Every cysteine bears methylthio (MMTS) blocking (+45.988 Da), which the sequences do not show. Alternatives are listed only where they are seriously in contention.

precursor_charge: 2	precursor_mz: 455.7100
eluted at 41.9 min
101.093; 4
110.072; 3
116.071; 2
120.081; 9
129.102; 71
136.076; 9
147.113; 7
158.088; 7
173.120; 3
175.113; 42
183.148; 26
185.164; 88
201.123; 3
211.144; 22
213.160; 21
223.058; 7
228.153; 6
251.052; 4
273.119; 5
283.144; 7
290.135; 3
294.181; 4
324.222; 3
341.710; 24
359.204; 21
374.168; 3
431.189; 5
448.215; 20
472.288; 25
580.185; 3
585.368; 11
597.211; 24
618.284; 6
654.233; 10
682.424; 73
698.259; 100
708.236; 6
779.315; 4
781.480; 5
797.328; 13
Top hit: LVTCGTDR
Posterior probability: 0.99
Mods: only the fixed ones; Molecular formula: C35H63N11O13S2; Error: +0.7 ppm; Backbone bonds with an ion: 4 of 7
Peaks accounted for:
101.093; 4 [none]
110.072; 3 [none]
116.071; 2 [none]
120.081; 9 [none]
129.102; 71 [none]
136.076; 9 [none]
147.113; 7 [none]
158.088; 7 [none]
173.120; 3 [none]
175.113; 42 [none]
183.148; 26 [none]
185.164; 88 [a2]
201.123; 3 [internal-VT]
211.144; 22 [none]
213.160; 21 [b2]
223.058; 7 [internal-TC-CO]
228.153; 6 [none]
251.052; 4 [internal-TC]
273.119; 5 [y2-NH3]
283.144; 7 [none]
290.135; 3 [none]
294.181; 4 [none]
324.222; 3 [none]
341.710; 24 [none]
359.204; 21 [none]
374.168; 3 [y3-NH3]
431.189; 5 [y4-NH3]
448.215; 20 [y4]
472.288; 25 [none]
580.185; 3 [y5-NH3]
585.368; 11 [none]
597.211; 24 [y5]
618.284; 6 [none]
654.233; 10 [none]
682.424; 73 [none]
698.259; 100 [y6]
708.236; 6 [none]
779.315; 4 [y7-H2O]
781.480; 5 [none]
797.328; 13 [y7]
Looks chimeric with: KVPIIPSR/2 at m/z 455.30, with y3 359.204, y4 472.288, y5 585.368, y6 682.424

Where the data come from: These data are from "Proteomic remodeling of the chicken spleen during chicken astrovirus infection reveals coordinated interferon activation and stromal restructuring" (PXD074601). Material from Gallus gallus was analysed. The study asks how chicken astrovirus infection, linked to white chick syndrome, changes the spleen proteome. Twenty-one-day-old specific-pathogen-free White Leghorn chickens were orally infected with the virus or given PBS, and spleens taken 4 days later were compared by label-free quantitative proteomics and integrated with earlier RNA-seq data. Spleen homogenized in SDS buffer, FASP digestion with trypsin/LysC after TCEP reduction and MMTS alkylation; nanoAcquity UPLC RP-18 160 min gradient, Q Exactive, data-dependent top-12 MS/MS, label-free quantification. Conditions of this sample: strain: specific-pathogen-free White Leghorn; material: spleen; time: 4 days post-infection. Peptides were produced with trypsin as the protease. Mass spectrometer: Q Exactive.